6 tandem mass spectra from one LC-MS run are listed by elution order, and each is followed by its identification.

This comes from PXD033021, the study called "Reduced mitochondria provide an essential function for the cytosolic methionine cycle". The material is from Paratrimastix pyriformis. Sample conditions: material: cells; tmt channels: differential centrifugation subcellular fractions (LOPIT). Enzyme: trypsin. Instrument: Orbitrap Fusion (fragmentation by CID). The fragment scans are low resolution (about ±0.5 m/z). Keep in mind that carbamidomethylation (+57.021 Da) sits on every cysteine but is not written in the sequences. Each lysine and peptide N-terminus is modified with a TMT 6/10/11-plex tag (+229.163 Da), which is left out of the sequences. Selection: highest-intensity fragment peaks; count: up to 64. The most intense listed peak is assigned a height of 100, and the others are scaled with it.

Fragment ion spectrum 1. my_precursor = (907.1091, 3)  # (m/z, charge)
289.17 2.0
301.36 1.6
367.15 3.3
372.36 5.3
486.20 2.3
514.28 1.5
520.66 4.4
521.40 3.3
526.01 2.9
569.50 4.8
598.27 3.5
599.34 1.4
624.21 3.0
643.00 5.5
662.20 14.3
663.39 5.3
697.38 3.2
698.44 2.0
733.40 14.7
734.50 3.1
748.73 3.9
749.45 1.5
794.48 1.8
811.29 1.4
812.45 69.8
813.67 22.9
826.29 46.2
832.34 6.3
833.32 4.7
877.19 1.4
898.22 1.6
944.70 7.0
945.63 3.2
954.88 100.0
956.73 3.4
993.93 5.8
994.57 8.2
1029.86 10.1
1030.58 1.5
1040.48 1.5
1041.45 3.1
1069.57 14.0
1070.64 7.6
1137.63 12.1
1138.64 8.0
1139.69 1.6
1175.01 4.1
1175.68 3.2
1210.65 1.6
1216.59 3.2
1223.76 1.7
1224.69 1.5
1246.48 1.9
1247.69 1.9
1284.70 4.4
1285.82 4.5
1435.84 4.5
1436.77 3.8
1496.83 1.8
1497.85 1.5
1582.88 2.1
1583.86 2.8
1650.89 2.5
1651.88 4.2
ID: AAPEVDPCPGPDFPHAVAPFEGGR
Confidence: very high, 99%
Formula: C119[13C]4H180N31[15N]O36S
Explained peaks:
289.17 2.0 <y3>
301.36 1.6 <unassigned>
367.15 3.3 <y7(2+)>
372.36 5.3 <b2>
486.20 2.3 <unassigned>
514.28 1.5 <unassigned>
520.66 4.4 <unassigned>
521.40 3.3 <unassigned>
526.01 2.9 <unassigned>
569.50 4.8 <y11(2+)>
598.27 3.5 <unassigned>
599.34 1.4 <unassigned>
624.21 3.0 <unassigned>
643.00 5.5 <y12(2+)>
662.20 14.3 <y6>
663.39 5.3 <y6 iso1>
697.38 3.2 <b5>
698.44 2.0 <unassigned>
733.40 14.7 <y7>
734.50 3.1 <y7 iso1>
748.73 3.9 <unassigned>
749.45 1.5 <unassigned>
794.48 1.8 <unassigned>
811.29 1.4 <unassigned>
812.45 69.8 <b6>
813.67 22.9 <unassigned>
826.29 46.2 <y16(2+)>
832.34 6.3 <y8>
833.32 4.7 <unassigned>
877.19 1.4 <unassigned>
898.22 1.6 <unassigned>
944.70 7.0 <b16(2+)>
945.63 3.2 <unassigned>
954.88 100.0 <y18(2+)>
956.73 3.4 <unassigned>
993.93 5.8 <b17(2+)>
994.57 8.2 <unassigned>
1029.86 10.1 <b18(2+)>
1030.58 1.5 <unassigned>
1040.48 1.5 <unassigned>
1041.45 3.1 <unassigned>
1069.57 14.0 <b8>
1070.64 7.6 <b8 iso1>
1137.63 12.1 <y11>
1138.64 8.0 <unassigned>
1139.69 1.6 <unassigned>
1175.01 4.1 <unassigned>
1175.68 3.2 <unassigned>
1210.65 1.6 <unassigned>
1216.59 3.2 <unassigned>
1223.76 1.7 <unassigned>
1224.69 1.5 <unassigned>
1246.48 1.9 <unassigned>
1247.69 1.9 <unassigned>
1284.70 4.4 <y12>
1285.82 4.5 <unassigned>
1435.84 4.5 <b12>
1436.77 3.8 <b12 iso1>
1496.83 1.8 <y14>
1497.85 1.5 <y14 iso1>
1582.88 2.1 <b13>
1583.86 2.8 <unassigned>
1650.89 2.5 <y16>
1651.88 4.2 <unassigned>

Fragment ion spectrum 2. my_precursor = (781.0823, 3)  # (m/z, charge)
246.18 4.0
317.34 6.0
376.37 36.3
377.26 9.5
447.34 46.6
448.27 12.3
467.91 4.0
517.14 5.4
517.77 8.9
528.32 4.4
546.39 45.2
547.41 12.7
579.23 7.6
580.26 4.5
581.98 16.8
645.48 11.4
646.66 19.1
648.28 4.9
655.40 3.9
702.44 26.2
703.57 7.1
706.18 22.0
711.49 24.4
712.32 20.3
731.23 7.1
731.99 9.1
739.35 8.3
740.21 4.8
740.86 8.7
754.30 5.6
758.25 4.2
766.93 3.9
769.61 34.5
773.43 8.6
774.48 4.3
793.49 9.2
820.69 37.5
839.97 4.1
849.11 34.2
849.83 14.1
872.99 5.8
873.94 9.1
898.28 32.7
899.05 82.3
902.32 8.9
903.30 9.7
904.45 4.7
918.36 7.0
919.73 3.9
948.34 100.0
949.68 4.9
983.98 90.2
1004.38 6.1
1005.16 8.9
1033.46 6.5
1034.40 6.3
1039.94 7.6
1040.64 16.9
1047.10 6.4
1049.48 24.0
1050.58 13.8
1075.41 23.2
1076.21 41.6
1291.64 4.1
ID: GLATDACMPYTSAAGVVAK
Confidence: very high, 99%
Formula: C96[13C]8H171N23[15N]2O31S2
Explained peaks:
246.18 4.0 <unassigned>
317.34 6.0 <unassigned>
376.37 36.3 <y1>
377.26 9.5 <y1 iso1>
447.34 46.6 <y2>
448.27 12.3 <y2 iso1>
467.91 4.0 <unassigned>
517.14 5.4 <unassigned>
517.77 8.9 <unassigned>
528.32 4.4 <y3-H2O>
546.39 45.2 <y3>
547.41 12.7 <y3 iso1>
579.23 7.6 <unassigned>
580.26 4.5 <unassigned>
581.98 16.8 <unassigned>
645.48 11.4 <y4>
646.66 19.1 <unassigned>
648.28 4.9 <unassigned>
655.40 3.9 <b10(2+)>
702.44 26.2 <y5>
703.57 7.1 <y5 iso1>
706.18 22.0 <b11(2+)>
711.49 24.4 <unassigned>
712.32 20.3 <unassigned>
731.23 7.1 <unassigned>
731.99 9.1 <unassigned>
739.35 8.3 <unassigned>
740.21 4.8 <unassigned>
740.86 8.7 <unassigned>
754.30 5.6 <unassigned>
758.25 4.2 <unassigned>
766.93 3.9 <unassigned>
769.61 34.5 <unassigned>
773.43 8.6 <y6>
774.48 4.3 <y6 iso1>
793.49 9.2 <unassigned>
820.69 37.5 <b14(2+)>
839.97 4.1 <b15-H2O(2+)>
849.11 34.2 <b15(2+)>
849.83 14.1 <unassigned>
872.99 5.8 <unassigned>
873.94 9.1 <unassigned>
898.28 32.7 <b16(2+)>
899.05 82.3 <unassigned>
902.32 8.9 <unassigned>
903.30 9.7 <unassigned>
904.45 4.7 <unassigned>
918.36 7.0 <b7>
919.73 3.9 <unassigned>
948.34 100.0 <b17(2+)>
949.68 4.9 <unassigned>
983.98 90.2 <b18(2+)>
1004.38 6.1 <unassigned>
1005.16 8.9 <unassigned>
1033.46 6.5 <unassigned>
1034.40 6.3 <unassigned>
1039.94 7.6 <unassigned>
1040.64 16.9 <unassigned>
1047.10 6.4 <unassigned>
1049.48 24.0 <b8>
1050.58 13.8 <b8 iso1>
1075.41 23.2 <unassigned>
1076.21 41.6 <unassigned>
1291.64 4.1 <b10-H2O>

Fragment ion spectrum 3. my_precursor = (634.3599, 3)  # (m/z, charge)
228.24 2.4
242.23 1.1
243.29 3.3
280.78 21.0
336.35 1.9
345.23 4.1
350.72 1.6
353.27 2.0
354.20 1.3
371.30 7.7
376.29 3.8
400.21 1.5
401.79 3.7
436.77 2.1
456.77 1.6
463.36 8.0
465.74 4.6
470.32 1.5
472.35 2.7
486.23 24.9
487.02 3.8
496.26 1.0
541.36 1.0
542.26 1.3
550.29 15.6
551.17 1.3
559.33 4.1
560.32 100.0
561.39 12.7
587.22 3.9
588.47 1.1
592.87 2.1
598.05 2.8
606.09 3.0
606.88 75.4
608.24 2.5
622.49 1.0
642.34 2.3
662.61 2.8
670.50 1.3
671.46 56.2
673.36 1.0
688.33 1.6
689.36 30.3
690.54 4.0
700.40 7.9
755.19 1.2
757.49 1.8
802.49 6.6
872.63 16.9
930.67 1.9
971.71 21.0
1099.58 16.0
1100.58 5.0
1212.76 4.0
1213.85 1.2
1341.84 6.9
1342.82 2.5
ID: DELLGDVQIEPSK
Confidence: very high, 99%
Formula: C78[13C]8H143N17[15N]2O28
Explained peaks:
228.24 2.4 <unassigned>
242.23 1.1 <unassigned>
243.29 3.3 <unassigned>
280.78 21.0 <y3(2+)>
336.35 1.9 <unassigned>
345.23 4.1 <b1>
350.72 1.6 <unassigned>
353.27 2.0 <unassigned>
354.20 1.3 <unassigned>
371.30 7.7 <unassigned>
376.29 3.8 <y1>
400.21 1.5 <unassigned>
401.79 3.7 <y5(2+)>
436.77 2.1 <b6(2+)>
456.77 1.6 <unassigned>
463.36 8.0 <y2>
465.74 4.6 <y6(2+)>
470.32 1.5 <unassigned>
472.35 2.7 <unassigned>
486.23 24.9 <b7(2+)>
487.02 3.8 <unassigned>
496.26 1.0 <unassigned>
541.36 1.0 <unassigned>
542.26 1.3 <unassigned>
550.29 15.6 <b8(2+)>
551.17 1.3 <unassigned>
559.33 4.1 <a3>
560.32 100.0 <y3>
561.39 12.7 <y3 iso1>
587.22 3.9 <b3>
588.47 1.1 <unassigned>
592.87 2.1 <unassigned>
598.05 2.8 <b9-H2O(2+)>
606.09 3.0 <unassigned>
606.88 75.4 <b9(2+)>
608.24 2.5 <unassigned>
622.49 1.0 <unassigned>
642.34 2.3 <unassigned>
662.61 2.8 <b10-H2O(2+)>
670.50 1.3 <unassigned>
671.46 56.2 <b10(2+)>
673.36 1.0 <unassigned>
688.33 1.6 <unassigned>
689.36 30.3 <y4>
690.54 4.0 <y4 iso1>
700.40 7.9 <b4>
755.19 1.2 <unassigned>
757.49 1.8 <unassigned>
802.49 6.6 <y5>
872.63 16.9 <b6>
930.67 1.9 <unassigned>
971.71 21.0 <b7>
1099.58 16.0 <b8>
1100.58 5.0 <b8 iso1>
1212.76 4.0 <b9>
1213.85 1.2 <b9 iso1>
1341.84 6.9 <b10>
1342.82 2.5 <b10 iso1>

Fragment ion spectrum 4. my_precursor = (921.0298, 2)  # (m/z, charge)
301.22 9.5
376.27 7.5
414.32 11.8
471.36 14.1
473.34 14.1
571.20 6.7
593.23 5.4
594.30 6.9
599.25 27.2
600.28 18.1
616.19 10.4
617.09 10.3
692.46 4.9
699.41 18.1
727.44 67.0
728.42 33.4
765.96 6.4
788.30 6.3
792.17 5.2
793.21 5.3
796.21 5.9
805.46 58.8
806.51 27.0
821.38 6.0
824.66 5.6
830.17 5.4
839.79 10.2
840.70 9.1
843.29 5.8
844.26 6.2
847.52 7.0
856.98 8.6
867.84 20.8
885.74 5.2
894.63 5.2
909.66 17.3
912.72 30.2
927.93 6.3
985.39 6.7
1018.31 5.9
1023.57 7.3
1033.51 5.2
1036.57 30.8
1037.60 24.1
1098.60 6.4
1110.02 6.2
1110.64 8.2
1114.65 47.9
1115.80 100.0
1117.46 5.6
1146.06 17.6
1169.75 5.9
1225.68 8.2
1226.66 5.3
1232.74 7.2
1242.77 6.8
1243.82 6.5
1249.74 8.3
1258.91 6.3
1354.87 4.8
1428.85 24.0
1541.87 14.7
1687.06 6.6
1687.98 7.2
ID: ALGQQPPDLVGLFTR
Confidence: very high, 99%
Formula: C81[13C]4H138N21[15N]O23
Explained peaks:
301.22 9.5 <b1>
376.27 7.5 <unassigned>
414.32 11.8 <b2>
471.36 14.1 <b3>
473.34 14.1 <unassigned>
571.20 6.7 <unassigned>
593.23 5.4 <y5>
594.30 6.9 <unassigned>
599.25 27.2 <b4>
600.28 18.1 <unassigned>
616.19 10.4 <unassigned>
617.09 10.3 <unassigned>
692.46 4.9 <y6>
699.41 18.1 <a5>
727.44 67.0 <b5>
728.42 33.4 <b5 iso1>
765.96 6.4 <unassigned>
788.30 6.3 <unassigned>
792.17 5.2 <unassigned>
793.21 5.3 <unassigned>
796.21 5.9 <unassigned>
805.46 58.8 <y7>
806.51 27.0 <unassigned>
821.38 6.0 <unassigned>
824.66 5.6 <b6>
830.17 5.4 <unassigned>
839.79 10.2 <unassigned>
840.70 9.1 <unassigned>
843.29 5.8 <unassigned>
844.26 6.2 <unassigned>
847.52 7.0 <unassigned>
856.98 8.6 <unassigned>
867.84 20.8 <unassigned>
885.74 5.2 <unassigned>
894.63 5.2 <unassigned>
909.66 17.3 <unassigned>
912.72 30.2 <unassigned>
927.93 6.3 <unassigned>
985.39 6.7 <unassigned>
1018.31 5.9 <unassigned>
1023.57 7.3 <unassigned>
1033.51 5.2 <unassigned>
1036.57 30.8 <b8>
1037.60 24.1 <b8 iso1>
1098.60 6.4 <unassigned>
1110.02 6.2 <unassigned>
1110.64 8.2 <unassigned>
1114.65 47.9 <y10>
1115.80 100.0 <unassigned>
1117.46 5.6 <unassigned>
1146.06 17.6 <unassigned>
1169.75 5.9 <unassigned>
1225.68 8.2 <y11-NH3>
1226.66 5.3 <y11-NH3 iso1>
1232.74 7.2 <unassigned>
1242.77 6.8 <y11>
1243.82 6.5 <y11 iso1>
1249.74 8.3 <unassigned>
1258.91 6.3 <unassigned>
1354.87 4.8 <unassigned>
1428.85 24.0 <unassigned>
1541.87 14.7 <unassigned>
1687.06 6.6 <unassigned>
1687.98 7.2 <unassigned>

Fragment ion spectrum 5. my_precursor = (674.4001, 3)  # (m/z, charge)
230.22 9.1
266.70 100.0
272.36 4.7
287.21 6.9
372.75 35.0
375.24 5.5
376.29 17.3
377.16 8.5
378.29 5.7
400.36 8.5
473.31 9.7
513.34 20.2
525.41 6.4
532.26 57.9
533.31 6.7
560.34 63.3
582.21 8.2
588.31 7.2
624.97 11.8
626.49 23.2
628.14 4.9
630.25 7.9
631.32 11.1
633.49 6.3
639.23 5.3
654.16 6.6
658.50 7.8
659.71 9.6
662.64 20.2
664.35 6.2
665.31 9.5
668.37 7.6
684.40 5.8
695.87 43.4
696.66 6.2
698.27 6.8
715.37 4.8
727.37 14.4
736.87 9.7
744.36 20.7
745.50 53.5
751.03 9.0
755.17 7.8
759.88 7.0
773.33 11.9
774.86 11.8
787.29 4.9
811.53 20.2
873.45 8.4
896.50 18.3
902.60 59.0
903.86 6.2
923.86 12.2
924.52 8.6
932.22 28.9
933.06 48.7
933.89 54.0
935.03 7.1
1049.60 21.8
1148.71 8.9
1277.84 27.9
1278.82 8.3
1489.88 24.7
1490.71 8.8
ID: GILLFEFVEPDKR
Confidence: very high, 99%
Formula: C90[13C]8H155N19[15N]2O24
Explained peaks:
230.22 9.1 <unassigned>
266.70 100.0 <y2(2+)>
272.36 4.7 <unassigned>
287.21 6.9 <b1>
372.75 35.0 <y4(2+)>
375.24 5.5 <unassigned>
376.29 17.3 <unassigned>
377.16 8.5 <unassigned>
378.29 5.7 <unassigned>
400.36 8.5 <b2>
473.31 9.7 <unassigned>
513.34 20.2 <b3>
525.41 6.4 <b7(2+)>
532.26 57.9 <y2>
533.31 6.7 <y2 iso1>
560.34 63.3 <y7(2+)>
582.21 8.2 <unassigned>
588.31 7.2 <unassigned>
624.97 11.8 <y8(2+)>
626.49 23.2 <b4>
628.14 4.9 <unassigned>
630.25 7.9 <unassigned>
631.32 11.1 <unassigned>
633.49 6.3 <unassigned>
639.23 5.3 <b9(2+)>
654.16 6.6 <unassigned>
658.50 7.8 <unassigned>
659.71 9.6 <unassigned>
662.64 20.2 <unassigned>
664.35 6.2 <unassigned>
665.31 9.5 <unassigned>
668.37 7.6 <unassigned>
684.40 5.8 <unassigned>
695.87 43.4 <unassigned>
696.66 6.2 <unassigned>
698.27 6.8 <y9(2+)>
715.37 4.8 <unassigned>
727.37 14.4 <y4-NH3>
736.87 9.7 <unassigned>
744.36 20.7 <y4>
745.50 53.5 <b11(2+)>
751.03 9.0 <unassigned>
755.17 7.8 <y10(2+)>
759.88 7.0 <unassigned>
773.33 11.9 <b5>
774.86 11.8 <unassigned>
787.29 4.9 <unassigned>
811.53 20.2 <y11(2+)>
873.45 8.4 <y5>
896.50 18.3 <unassigned>
902.60 59.0 <b6>
903.86 6.2 <unassigned>
923.86 12.2 <b12(2+)>
924.52 8.6 <unassigned>
932.22 28.9 <unassigned>
933.06 48.7 <unassigned>
933.89 54.0 <unassigned>
935.03 7.1 <unassigned>
1049.60 21.8 <b7>
1148.71 8.9 <b8>
1277.84 27.9 <b9>
1278.82 8.3 <b9 iso1>
1489.88 24.7 <b11>
1490.71 8.8 <b11 iso1>

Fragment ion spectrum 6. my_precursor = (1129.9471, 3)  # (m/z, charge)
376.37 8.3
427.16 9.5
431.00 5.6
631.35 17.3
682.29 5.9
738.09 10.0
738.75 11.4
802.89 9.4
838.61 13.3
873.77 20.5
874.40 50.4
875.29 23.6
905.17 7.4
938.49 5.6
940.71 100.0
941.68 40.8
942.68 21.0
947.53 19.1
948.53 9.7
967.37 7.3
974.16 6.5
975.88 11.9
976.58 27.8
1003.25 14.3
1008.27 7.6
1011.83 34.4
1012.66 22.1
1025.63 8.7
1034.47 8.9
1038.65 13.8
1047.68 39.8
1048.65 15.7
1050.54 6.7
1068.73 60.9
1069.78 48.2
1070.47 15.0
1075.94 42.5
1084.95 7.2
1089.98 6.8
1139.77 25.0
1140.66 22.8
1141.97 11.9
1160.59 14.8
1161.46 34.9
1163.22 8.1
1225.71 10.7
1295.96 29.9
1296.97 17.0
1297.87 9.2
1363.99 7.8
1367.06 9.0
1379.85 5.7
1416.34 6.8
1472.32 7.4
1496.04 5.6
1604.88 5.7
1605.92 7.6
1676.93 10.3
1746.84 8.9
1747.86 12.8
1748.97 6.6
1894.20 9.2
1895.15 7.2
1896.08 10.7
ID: SLSNLCVDDELEAAFGAAGVAQPLVALAK
Confidence: high, 90%
Formula: C144[13C]8H249N35[15N]2O47S
Explained peaks:
376.37 8.3 <y1>
427.16 9.5 <unassigned>
431.00 5.6 <unassigned>
631.35 17.3 <b4>
682.29 5.9 <unassigned>
738.09 10.0 <unassigned>
738.75 11.4 <unassigned>
802.89 9.4 <b12(2+)>
838.61 13.3 <b13(2+)>
873.77 20.5 <unassigned>
874.40 50.4 <b14(2+)>
875.29 23.6 <unassigned>
905.17 7.4 <unassigned>
938.49 5.6 <b15-H2O(2+)>
940.71 100.0 <y7>
941.68 40.8 <y7 iso1>
942.68 21.0 <unassigned>
947.53 19.1 <b15(2+)>
948.53 9.7 <unassigned>
967.37 7.3 <unassigned>
974.16 6.5 <unassigned>
975.88 11.9 <b16(2+)>
976.58 27.8 <unassigned>
1003.25 14.3 <unassigned>
1008.27 7.6 <unassigned>
1011.83 34.4 <b17(2+)>
1012.66 22.1 <unassigned>
1025.63 8.7 <unassigned>
1034.47 8.9 <unassigned>
1038.65 13.8 <unassigned>
1047.68 39.8 <unassigned>
1048.65 15.7 <unassigned>
1050.54 6.7 <unassigned>
1068.73 60.9 <y8>
1069.78 48.2 <y8 iso1>
1070.47 15.0 <unassigned>
1075.94 42.5 <b19(2+)>
1084.95 7.2 <unassigned>
1089.98 6.8 <unassigned>
1139.77 25.0 <y9>
1140.66 22.8 <y9 iso1>
1141.97 11.9 <unassigned>
1160.59 14.8 <b21(2+)>
1161.46 34.9 <unassigned>
1163.22 8.1 <unassigned>
1225.71 10.7 <unassigned>
1295.96 29.9 <y11>
1296.97 17.0 <y11 iso1>
1297.87 9.2 <unassigned>
1363.99 7.8 <unassigned>
1367.06 9.0 <y12>
1379.85 5.7 <unassigned>
1416.34 6.8 <unassigned>
1472.32 7.4 <unassigned>
1496.04 5.6 <unassigned>
1604.88 5.7 <b12>
1605.92 7.6 <unassigned>
1676.93 10.3 <unassigned>
1746.84 8.9 <b14>
1747.86 12.8 <unassigned>
1748.97 6.6 <unassigned>
1894.20 9.2 <unassigned>
1895.15 7.2 <unassigned>
1896.08 10.7 <y18-NH3>